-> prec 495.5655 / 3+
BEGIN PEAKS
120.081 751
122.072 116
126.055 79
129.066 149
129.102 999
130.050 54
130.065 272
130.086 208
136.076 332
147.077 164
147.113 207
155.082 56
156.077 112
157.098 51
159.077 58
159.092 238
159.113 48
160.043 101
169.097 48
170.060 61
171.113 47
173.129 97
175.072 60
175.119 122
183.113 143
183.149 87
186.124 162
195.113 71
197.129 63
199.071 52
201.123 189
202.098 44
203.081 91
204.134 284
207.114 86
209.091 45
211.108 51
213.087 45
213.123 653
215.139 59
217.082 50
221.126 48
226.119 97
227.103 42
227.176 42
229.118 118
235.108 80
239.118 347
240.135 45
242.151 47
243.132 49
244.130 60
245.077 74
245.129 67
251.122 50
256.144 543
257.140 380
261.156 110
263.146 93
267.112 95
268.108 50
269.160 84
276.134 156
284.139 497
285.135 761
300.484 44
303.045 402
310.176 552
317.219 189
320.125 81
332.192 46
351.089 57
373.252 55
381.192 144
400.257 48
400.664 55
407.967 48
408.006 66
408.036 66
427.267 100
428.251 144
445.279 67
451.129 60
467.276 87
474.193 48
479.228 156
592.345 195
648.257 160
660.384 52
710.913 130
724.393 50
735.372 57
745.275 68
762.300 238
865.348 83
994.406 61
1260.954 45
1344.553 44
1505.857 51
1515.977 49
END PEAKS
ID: SSSRDDNMFQIGK
Match probability: 0.99
Error: +1.4 ppm | Explained intensity: 28% | Bond coverage: 8 of 12 | From protein: Activated RNA polymerase II transcriptional coactivator p15 (SUB1, P53999) | Organism: Homo sapiens | Neutral mass: 1483.675 Da | Cleavage: one end was not made by the enzyme
Marked peaks: y_1 147.113, y_2 204.134, y_3 317.219, y_3++ 159.113, y_4 445.279, y_5 592.345, b_2 175.072, b_6 648.257, b_7 762.300, y_1-H2O 129.102, y_1-NH3 130.086, y_2-H2O 186.124, y_4-H2O 427.267, y_4-NH3 428.251, b_7-NH3 745.275, a_2 147.077, immonium F 120.081

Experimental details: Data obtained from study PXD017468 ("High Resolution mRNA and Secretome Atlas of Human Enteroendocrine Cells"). The sample was sourced from Homo sapiens. The sample: material: organoid conditioned medium; treatment: forskolin; dose: 10 µM; time: 24 h secretion after 5 days differentiation; extract: 10 kDa filtrate, endogenous peptides. Enzymatic digestion was performed using trypsin. Measured on Q Exactive HF (HCD).